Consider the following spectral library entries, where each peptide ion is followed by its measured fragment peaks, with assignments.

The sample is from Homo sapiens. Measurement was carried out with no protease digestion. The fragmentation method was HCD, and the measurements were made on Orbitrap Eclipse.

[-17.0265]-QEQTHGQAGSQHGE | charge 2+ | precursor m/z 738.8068
156.077[9%] 167.091[15%] 181.543[16%]
195.086[39%](int. HG) 211.116[9%] 213.093[10%]
221.102[20%](int. TH-H2O) 239.112[13%](int. TH) 241.080[18%](b2)
249.100[14%] 306.118[12%] 323.142[13%]
324.135[10%](y3-H2O) 342.141[100%](y3) 343.138[11%]
369.139[34%](b3) 410.175[10%] 424.191[11%](int. QTHG)
435.167[8%] 452.184[14%](b4-H2O) 453.184[20%]
470.188[17%](b4) 481.218[9%] 504.220[29%](b10++)
535.221[12%] 555.252[8%] 557.232[9%](y5)
561.241[15%] 562.236[12%] 563.223[9%]
579.253[50%](a5) 589.238[17%](b5-H2O) 607.250[53%](b5)
614.253[32%](y6) 622.771[18%] 628.277[10%]
636.775[23%](b12++) 649.278[8%] 656.308[9%]
657.275[8%] 664.268[36%](b6) 666.296[24%]
681.295[23%] 685.294[33%](y7) 721.303[15%]
721.787[11%] 729.813[22%](precursor-H2O++) 730.306[45%](precursor-NH3++)
764.326[12%] 792.328[75%](b7) 796.337[9%](y8-NH3)
852.379[10%] 863.361[37%](b8) 870.368[65%](y9)
920.379[31%](b9) 979.405[10%] 989.411[25%](b10-H2O)
1007.425[45%](b10) 1008.446[16%] 1024.436[9%]
1025.459[10%] 1108.468[10%](y11) 1117.470[31%](b11-H2O)
1135.479[70%](b11)
Estimated confidence: firm

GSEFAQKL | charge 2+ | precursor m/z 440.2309
120.080[36%](imm F) 127.049[46%](b2-H2O) 129.101[79%]
130.049[11%] 132.101[15%](y1) 145.060[40%](b2)
147.111[5%] 171.075[5%] 183.076[6%]
189.086[15%](int. SE-CO) 191.117[10%](int. FA-CO) 199.070[14%](int. SE-H2O)
200.102[27%](int. AQ) 217.081[15%](int. SE) 219.112[14%](int. FA)
222.124[5%] 228.097[13%] 231.112[32%]
239.149[30%] 240.134[57%] 243.170[13%](y2-NH3)
249.123[16%](int. EF-CO) 256.092[71%](b3-H2O) 257.160[15%](int. QK)
258.149[5%] 259.107[10%](int. EF-H2O) 260.196[99%](y2)
274.103[21%](b3) 277.118[12%](int. EF) 302.150[6%]
303.684[7%](y5++) 311.171[11%] 328.198[10%](int. AQK)
330.145[13%] 347.171[27%](int. FAQ) 348.165[9%]
357.160[4%] 370.244[22%](y3-H2O) 371.230[39%](y3-NH3)
375.169[7%] 388.254[22%](y3) 393.176[6%](a4)
403.162[6%](b4-H2O) 421.171[5%](b4) 422.220[6%]
422.717[7%] 424.254[11%] 431.226[20%](precursor-H2O++)
442.265[15%](y4-NH3) 458.212[8%] 459.291[70%](y4)
474.199[10%](b5-H2O) 475.257[6%] 476.227[5%]
492.219[8%] 588.345[4%] 589.335[12%](y5-NH3)
602.258[5%](b6-H2O) 606.359[100%](y5) 620.268[5%](b6)
700.365[4%] 717.390[16%](y6-H2O) 718.384[12%]
735.401[36%](y6)
Estimated confidence: firm